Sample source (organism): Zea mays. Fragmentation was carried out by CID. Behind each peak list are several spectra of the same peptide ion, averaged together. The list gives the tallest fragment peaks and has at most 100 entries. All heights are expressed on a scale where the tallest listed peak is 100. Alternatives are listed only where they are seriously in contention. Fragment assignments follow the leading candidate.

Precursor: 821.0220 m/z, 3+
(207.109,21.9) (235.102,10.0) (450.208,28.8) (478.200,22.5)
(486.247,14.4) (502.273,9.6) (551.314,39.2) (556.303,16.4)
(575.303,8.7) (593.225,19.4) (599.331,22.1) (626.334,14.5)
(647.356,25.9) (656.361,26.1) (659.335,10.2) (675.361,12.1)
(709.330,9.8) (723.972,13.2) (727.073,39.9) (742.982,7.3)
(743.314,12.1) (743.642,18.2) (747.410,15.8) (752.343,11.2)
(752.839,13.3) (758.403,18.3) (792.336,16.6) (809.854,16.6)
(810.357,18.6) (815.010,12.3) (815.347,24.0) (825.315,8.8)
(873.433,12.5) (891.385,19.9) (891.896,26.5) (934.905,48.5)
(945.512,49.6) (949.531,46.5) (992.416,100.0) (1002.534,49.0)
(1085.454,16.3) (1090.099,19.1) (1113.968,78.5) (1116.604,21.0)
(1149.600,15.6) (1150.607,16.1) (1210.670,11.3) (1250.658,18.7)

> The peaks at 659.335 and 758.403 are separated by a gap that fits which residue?
The step is 99.068; valine (V) has residue mass 99.068 and matches it.

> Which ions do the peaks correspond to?
992.416: y16(2+)
1113.968: y18(2+)
934.905: y15(2+)
450.208: a4
891.896: y14(2+) 13C
815.347: parent-H2O(3+) 13C
478.200: b4
207.109: a2
891.385: y14(2+)
593.225: b5
810.357: y13(2+) 13C
758.403: y6
743.642: y18(3+) 13C2
809.854: y13(2+)
1085.454: y17(2+)
752.839: y12(2+) 13C
723.972: y17(3+)
873.433: y7
815.010: parent-H2O(3+)
743.314: y18(3+) 13C
752.343: y12(2+)
659.335: y5
235.102: b2
825.315: b7-H2O
742.982: y18(3+)

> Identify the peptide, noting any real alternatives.
* SFGWDSYDSFMQHDVQELNR, probability 99%